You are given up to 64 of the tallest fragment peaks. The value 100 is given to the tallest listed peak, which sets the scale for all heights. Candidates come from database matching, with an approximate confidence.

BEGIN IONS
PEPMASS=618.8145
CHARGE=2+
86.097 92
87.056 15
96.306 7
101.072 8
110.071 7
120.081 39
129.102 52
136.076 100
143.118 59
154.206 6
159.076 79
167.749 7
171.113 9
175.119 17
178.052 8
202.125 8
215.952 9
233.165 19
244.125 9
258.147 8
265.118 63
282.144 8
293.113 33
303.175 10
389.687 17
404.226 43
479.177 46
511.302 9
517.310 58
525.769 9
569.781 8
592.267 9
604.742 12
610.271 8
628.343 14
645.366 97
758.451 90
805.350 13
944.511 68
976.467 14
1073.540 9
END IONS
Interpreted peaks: 175.12 -> y1+, 303.18 -> y3+, 404.23 -> y4+, 517.31 -> y5+, 645.37 -> y6+, 758.45 -> y7+, 944.51 -> y8+, 293.11 -> b2+, 479.18 -> b3+, 592.27 -> b4+, 628.34 -> y6-NH3+, 265.12 -> a2+, 86.10 -> immonium L/I, 101.07 -> immonium Q, 136.08 -> immonium Y
Best match: YEE(cam)LQITAGR
Match confidence: 90%
Chemical formula: C53H85N15O19
Error: -0.1 ppm
Cleavages seen: 7 of 9

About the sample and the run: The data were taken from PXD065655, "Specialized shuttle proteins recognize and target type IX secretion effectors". Taxonomy: Flavobacterium johnsoniae. Conditions of this sample: strain: CJ1827 (streptomycin-resistant derivative of ATCC 17061); material: cell lysate; medium: Casitone Yeast Extract (CYE); extract: anti-GFP co-immunoprecipitation after DSSO cross-linking. Proteins were subjected to digestion with trypsin. Spectra from Q Exactive Plus. Where isotope peaks gave a fragment's charge, it was converted to its singly charged m/z.